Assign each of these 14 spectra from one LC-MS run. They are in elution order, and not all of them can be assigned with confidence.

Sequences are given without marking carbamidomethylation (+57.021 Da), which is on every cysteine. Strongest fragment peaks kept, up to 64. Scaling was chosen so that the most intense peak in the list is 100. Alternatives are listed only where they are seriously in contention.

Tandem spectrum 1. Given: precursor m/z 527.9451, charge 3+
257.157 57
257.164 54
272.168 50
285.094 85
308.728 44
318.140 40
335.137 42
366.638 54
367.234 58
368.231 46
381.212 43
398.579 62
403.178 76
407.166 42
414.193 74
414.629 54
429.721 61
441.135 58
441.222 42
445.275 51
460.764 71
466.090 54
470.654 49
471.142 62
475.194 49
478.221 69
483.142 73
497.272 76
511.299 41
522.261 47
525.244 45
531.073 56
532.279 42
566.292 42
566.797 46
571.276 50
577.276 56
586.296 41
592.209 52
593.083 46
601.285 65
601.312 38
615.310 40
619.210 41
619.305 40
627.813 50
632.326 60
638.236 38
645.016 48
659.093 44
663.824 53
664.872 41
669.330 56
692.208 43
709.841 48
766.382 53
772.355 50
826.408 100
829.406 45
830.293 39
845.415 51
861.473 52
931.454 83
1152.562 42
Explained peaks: {"931.454": "y8", "566.292": "y10²⁺", "257.164": "b2", "826.408": "y7-H2O", "429.721": "b8-NH3²⁺", "566.797": "y10²⁺ M+1"}
Candidate sequences:
* KQPPSISHFGENIK (tentative)

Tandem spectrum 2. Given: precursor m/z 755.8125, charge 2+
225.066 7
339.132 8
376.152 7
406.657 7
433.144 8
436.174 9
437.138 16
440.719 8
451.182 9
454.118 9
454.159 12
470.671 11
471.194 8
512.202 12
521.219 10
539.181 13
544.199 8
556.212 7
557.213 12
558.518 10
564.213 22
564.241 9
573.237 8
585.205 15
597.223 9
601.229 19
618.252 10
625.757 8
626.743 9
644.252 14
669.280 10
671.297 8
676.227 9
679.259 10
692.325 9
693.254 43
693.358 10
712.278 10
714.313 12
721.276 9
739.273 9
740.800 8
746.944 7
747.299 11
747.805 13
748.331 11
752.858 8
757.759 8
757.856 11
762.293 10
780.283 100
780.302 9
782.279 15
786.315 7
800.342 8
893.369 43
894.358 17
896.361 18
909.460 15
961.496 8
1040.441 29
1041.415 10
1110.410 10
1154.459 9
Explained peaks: {"564.213": "y4", "693.254": "y5", "780.302": "y6", "893.369": "y7", "1040.441": "y8", "1154.459": "y9", "471.194": "b5", "618.252": "b6", "433.144": "y3-NH3", "676.227": "y5-NH3", "762.293": "y6-H2O", "512.202": "y8-NH3²⁺", "625.757": "y10-H2O²⁺", "339.132": "b4-H2O", "454.159": "b5-NH3", "601.229": "b6-NH3", "714.313": "b7-NH3", "747.299": "parent-NH3²⁺", "747.805": "parent-NH3²⁺ M+1"}
Candidate sequences:
* GNANNFLSENDCR (good)

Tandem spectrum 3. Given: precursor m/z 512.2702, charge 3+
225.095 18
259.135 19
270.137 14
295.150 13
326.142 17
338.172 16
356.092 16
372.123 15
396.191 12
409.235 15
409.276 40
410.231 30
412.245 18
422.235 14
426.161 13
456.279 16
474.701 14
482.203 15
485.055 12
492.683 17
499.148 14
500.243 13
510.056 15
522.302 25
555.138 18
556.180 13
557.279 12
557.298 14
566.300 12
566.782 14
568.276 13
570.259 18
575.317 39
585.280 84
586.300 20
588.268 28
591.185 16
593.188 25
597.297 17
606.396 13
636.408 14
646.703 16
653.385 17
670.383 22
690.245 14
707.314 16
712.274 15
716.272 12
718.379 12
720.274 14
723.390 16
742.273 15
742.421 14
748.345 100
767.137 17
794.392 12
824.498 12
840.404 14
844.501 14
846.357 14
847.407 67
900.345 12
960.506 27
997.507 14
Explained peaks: {"585.280": "y4", "748.345": "y5", "847.407": "y6", "960.506": "y7", "575.317": "b5", "295.150": "y2-NH3", "557.298": "b5-H2O", "670.383": "b6-H2O", "409.276": "PVLV internal"}
Candidate sequences:
* YSKPVLVYSWHR (good)

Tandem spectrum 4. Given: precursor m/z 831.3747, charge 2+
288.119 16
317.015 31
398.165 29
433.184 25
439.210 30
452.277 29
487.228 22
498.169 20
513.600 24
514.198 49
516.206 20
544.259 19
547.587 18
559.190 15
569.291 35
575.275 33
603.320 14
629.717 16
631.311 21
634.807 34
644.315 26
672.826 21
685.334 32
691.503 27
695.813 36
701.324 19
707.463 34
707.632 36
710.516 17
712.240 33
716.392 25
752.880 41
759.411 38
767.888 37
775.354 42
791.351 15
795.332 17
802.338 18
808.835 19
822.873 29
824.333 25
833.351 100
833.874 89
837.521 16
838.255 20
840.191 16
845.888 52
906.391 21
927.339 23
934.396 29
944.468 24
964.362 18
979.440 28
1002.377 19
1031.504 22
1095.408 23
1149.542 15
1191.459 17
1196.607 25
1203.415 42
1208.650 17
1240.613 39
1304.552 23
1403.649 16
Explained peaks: {"631.311": "y5", "791.351": "y6", "514.198": "b4", "1191.459": "b9", "1304.552": "b10", "634.807": "y10-NH3²⁺", "822.873": "parent-NH3²⁺"}
Candidate sequences:
* NFDHPIFCCLNPK (good)

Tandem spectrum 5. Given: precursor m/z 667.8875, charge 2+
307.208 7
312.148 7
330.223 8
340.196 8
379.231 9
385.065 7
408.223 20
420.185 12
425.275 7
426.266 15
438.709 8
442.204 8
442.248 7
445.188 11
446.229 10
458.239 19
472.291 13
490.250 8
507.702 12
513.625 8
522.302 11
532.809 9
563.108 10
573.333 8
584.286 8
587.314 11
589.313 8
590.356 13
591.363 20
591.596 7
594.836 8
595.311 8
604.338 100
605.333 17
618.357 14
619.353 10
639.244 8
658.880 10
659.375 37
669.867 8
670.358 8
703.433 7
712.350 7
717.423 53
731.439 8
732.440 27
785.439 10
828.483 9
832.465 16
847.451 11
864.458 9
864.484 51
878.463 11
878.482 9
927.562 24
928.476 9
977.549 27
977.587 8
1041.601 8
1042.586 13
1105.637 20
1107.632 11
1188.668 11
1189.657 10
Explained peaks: {"408.223": "y3", "604.338": "y5", "717.423": "y6", "864.484": "y7", "977.587": "y8", "1105.637": "y9", "618.357": "b5", "731.439": "b6", "828.483": "b7", "927.562": "b8", "1041.601": "b9", "1188.668": "b10", "594.836": "b10²⁺", "587.314": "y5-NH3", "847.451": "y7-NH3", "1189.657": "y10-NH3", "340.196": "b3-H2O", "658.880": "parent-H2O²⁺", "659.375": "parent-NH3²⁺", "458.239": "PVNF internal"}
Candidate sequences:
* KTQIFLPVNFK (firm)

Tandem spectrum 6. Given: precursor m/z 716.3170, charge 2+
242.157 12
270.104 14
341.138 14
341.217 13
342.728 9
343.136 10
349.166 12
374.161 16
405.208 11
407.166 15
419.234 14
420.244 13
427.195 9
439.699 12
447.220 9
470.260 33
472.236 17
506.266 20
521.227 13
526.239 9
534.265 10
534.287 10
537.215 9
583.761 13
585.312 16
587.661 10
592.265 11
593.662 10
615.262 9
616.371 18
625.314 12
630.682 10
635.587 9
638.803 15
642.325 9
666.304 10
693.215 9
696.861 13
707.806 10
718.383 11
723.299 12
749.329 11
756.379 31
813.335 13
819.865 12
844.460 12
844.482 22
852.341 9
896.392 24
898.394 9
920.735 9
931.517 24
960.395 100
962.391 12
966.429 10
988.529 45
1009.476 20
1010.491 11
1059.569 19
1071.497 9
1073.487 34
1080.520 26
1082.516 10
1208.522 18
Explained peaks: {"419.234": "y3", "506.266": "y4", "666.304": "y5", "813.335": "y6", "407.166": "y6²⁺", "960.395": "y7", "1073.487": "y8", "472.236": "b5", "749.329": "y6-CH4SO", "1009.476": "y8-CH4SO", "1080.520": "y9-CH4SO", "270.104": "b3-H2O", "341.138": "b4-H2O", "707.806": "parent-NH3²⁺"}
Candidate sequences:
* GETALFM[Oxidation]CSPFR (firm)

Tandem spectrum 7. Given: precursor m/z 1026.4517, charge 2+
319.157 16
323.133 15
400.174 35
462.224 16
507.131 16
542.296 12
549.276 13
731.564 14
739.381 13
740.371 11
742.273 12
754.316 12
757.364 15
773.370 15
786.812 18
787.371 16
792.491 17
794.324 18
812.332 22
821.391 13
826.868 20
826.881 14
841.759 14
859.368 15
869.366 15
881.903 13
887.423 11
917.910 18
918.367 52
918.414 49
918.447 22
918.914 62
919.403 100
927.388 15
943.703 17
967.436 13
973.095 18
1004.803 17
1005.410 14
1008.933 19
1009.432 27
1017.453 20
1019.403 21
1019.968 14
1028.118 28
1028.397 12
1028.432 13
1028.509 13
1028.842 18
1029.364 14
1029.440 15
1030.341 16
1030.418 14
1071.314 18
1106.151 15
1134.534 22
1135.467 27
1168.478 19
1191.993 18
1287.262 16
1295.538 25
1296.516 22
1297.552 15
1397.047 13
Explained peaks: {"462.224": "y4", "918.367": "y8", "1295.538": "y11", "826.881": "y14²⁺", "918.914": "y16²⁺", "400.174": "b4", "1134.534": "b10", "739.381": "b7-H2O", "740.371": "b7-NH3", "1017.453": "parent-H2O²⁺"}
Candidate sequences:
* NTPSPFIETFPEDDEASR (good)

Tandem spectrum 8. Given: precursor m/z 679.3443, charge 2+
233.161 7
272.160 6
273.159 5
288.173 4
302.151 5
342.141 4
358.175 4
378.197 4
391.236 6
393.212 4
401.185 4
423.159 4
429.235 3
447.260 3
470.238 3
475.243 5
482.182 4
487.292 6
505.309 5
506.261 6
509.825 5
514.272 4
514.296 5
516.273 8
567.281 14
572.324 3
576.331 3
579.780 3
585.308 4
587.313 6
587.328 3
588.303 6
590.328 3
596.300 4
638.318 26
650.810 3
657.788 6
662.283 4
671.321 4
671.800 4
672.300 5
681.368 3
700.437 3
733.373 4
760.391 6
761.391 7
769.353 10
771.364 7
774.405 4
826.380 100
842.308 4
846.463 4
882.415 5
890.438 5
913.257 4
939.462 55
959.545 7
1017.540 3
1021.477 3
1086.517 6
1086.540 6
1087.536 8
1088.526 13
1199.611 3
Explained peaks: {"567.281": "y5", "638.318": "y6", "769.353": "y7", "826.380": "y8", "939.462": "y9", "470.238": "y9²⁺", "1086.540": "y10", "1199.611": "y11", "272.160": "b3", "514.296": "b5-H2O", "302.151": "LGM internal"}
Candidate sequences:
* SALFLGMAYGATR (firm)

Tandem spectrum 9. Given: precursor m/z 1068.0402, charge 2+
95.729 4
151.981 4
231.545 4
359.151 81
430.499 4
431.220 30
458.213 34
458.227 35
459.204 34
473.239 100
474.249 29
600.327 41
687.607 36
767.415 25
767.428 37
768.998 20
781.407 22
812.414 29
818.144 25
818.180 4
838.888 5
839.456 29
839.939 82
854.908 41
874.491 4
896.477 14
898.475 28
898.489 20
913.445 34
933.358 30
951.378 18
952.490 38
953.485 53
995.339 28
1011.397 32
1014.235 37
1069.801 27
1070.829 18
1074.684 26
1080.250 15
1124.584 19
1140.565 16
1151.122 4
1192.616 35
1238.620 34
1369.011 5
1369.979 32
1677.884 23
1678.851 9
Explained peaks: {"473.239": "y5", "1140.565": "y11", "1677.884": "y16", "839.456": "y16²⁺", "359.151": "b4", "458.227": "b5", "767.428": "b8", "896.477": "b9", "1238.620": "b12"}
Candidate sequences:
* TEAGVPLVEVQDPVEVPSGGR (good)

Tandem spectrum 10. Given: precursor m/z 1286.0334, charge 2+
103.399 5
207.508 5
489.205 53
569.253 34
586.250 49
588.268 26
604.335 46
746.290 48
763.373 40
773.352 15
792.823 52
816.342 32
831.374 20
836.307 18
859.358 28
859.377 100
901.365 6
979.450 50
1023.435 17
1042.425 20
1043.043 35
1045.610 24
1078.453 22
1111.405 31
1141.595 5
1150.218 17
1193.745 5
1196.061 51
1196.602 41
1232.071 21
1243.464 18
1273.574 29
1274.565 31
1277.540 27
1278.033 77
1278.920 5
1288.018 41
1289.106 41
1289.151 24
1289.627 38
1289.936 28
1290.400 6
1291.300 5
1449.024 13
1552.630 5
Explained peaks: {"763.373": "y6", "979.450": "y8", "489.205": "b4", "746.290": "b6", "859.377": "b7", "1277.540": "parent-NH3²⁺", "1278.033": "parent-NH3²⁺ M+1"}
Candidate sequences:
* LCTNPCIYYDEYTDCSLEVR (good)

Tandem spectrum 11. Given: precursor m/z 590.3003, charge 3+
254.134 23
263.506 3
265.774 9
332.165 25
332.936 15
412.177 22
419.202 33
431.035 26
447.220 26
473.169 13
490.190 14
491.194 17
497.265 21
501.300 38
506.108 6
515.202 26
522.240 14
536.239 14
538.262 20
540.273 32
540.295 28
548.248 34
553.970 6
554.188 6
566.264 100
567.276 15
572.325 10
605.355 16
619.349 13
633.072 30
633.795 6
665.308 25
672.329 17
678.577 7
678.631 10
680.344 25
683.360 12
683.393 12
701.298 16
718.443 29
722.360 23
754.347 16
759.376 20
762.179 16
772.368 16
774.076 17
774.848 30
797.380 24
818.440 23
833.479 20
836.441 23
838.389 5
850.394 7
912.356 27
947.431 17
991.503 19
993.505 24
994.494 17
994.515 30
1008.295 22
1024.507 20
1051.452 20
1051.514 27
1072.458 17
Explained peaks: {"605.355": "y5", "718.443": "y6", "833.479": "y7", "993.505": "y8", "497.265": "y8²⁺", "566.264": "b5", "332.165": "b6²⁺", "1051.452": "b9", "548.248": "b5-H2O", "759.376": "b7-NH3", "994.515": "y8 M+1"}
Candidate sequences:
* HVNTNPLCDLTPIFK (good)

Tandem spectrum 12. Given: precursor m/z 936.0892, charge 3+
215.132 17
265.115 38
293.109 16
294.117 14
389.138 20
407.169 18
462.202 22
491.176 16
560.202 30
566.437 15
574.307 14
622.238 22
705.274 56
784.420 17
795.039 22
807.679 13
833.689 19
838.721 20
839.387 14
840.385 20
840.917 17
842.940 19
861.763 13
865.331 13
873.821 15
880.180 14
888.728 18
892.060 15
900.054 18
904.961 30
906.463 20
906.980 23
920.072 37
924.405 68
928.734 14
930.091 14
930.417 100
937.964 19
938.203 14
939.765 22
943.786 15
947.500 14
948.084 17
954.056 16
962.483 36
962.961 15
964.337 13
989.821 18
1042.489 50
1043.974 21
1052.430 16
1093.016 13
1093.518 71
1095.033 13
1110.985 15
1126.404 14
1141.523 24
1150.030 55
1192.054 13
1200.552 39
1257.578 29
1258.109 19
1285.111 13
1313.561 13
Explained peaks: {"574.307": "y5", "840.917": "y14²⁺", "904.961": "y15²⁺", "962.483": "y16²⁺", "1042.489": "y17²⁺", "1093.016": "y18²⁺", "1150.030": "y19²⁺", "1200.552": "y20²⁺", "1257.578": "y21²⁺", "838.721": "y21³⁺", "293.109": "b2", "622.238": "b5", "1126.404": "b9", "1141.523": "y19-NH3²⁺", "1192.054": "y20-NH3²⁺", "389.138": "b3-H2O", "491.176": "b4-NH3", "705.274": "b6-H2O", "873.821": "b14-H2O²⁺", "265.115": "a2", "930.091": "parent-H2O³⁺", "930.417": "parent-NH3³⁺"}
Candidate sequences:
* EYNTNTCDQNLNHCLELIEQVAK (good)

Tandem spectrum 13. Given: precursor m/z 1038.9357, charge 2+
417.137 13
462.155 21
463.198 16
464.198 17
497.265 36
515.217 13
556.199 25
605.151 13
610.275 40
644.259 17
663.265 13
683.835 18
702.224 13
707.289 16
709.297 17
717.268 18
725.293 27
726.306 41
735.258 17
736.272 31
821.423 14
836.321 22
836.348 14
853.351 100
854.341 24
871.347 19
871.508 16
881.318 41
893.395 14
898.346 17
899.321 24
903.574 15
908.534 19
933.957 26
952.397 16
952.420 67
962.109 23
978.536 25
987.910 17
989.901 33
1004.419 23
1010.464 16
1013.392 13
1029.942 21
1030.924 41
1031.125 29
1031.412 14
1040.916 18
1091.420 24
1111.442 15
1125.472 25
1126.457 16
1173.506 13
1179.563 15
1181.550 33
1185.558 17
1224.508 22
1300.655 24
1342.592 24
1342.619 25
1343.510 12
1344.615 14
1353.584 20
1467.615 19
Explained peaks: {"610.275": "y4", "725.293": "y5", "853.351": "y6", "952.420": "y7", "1179.563": "y9", "1342.619": "y10", "898.346": "b7", "1125.472": "b9", "1467.615": "b12", "707.289": "y5-H2O", "836.348": "y6-NH3", "717.268": "b6-H2O", "881.318": "b7-NH3", "1029.942": "parent-H2O²⁺"}
Candidate sequences:
* NSMECIYNLVQDFQCR (good)

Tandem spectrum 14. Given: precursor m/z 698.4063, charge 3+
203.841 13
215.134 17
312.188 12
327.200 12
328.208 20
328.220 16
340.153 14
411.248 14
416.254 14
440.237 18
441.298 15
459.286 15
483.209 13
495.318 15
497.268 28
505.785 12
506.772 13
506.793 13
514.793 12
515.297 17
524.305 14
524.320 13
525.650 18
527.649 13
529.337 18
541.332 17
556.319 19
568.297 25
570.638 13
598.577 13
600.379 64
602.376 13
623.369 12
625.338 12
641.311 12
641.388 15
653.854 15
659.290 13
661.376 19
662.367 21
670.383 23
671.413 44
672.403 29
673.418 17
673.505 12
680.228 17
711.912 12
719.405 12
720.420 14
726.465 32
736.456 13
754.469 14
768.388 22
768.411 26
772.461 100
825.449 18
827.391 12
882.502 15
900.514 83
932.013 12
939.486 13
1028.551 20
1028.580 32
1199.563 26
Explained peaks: {"416.254": "y4", "529.337": "y5", "600.379": "y6", "671.413": "y7", "772.461": "y8", "900.514": "y9", "1028.580": "y10", "514.793": "y10²⁺", "670.383": "y13²⁺", "215.134": "b2", "328.220": "b3", "441.298": "b4", "556.319": "b5", "754.469": "b7", "882.502": "y9-H2O", "505.785": "y10-H2O²⁺", "661.376": "y13-H2O²⁺", "736.456": "b7-H2O", "726.465": "a7", "312.188": "PTI internal", "327.200": "AALA internal"}
Candidate sequences:
* TLLLDVVPTIQQTAALALGR (good)

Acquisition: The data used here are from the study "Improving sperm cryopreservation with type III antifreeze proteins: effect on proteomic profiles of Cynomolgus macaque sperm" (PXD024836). Sample details: organism: Macaca fascicularis; material: sperm. Enzyme used for proteolysis: trypsin. The instrument used was timsTOF Pro.